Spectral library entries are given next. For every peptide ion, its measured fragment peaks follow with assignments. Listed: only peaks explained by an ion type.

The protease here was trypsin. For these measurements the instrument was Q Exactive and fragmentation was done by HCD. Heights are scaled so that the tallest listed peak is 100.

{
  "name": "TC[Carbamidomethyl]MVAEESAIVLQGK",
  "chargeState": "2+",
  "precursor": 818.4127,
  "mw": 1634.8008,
  "mass_to_charge": [129.103,147.113,204.135,234.091,262.086,332.193,393.126,445.278,492.196,544.347,815.503,944.544,1073.586,1144.622,1243.692,1374.733],
  "RelativeIntensity": [23.1,16.9,27.7,12.9,100.0,20.8,82.7,39.9,23.9,29.3,21.9,30.7,35.3,77.0,30.4,24.9],
  "label": ["y1-18","y1","y2","a2","b2","y3","b3","y4","b4","y5","y8","y9","y10","y11","y12","y13"]
}
Posterior probability: 99%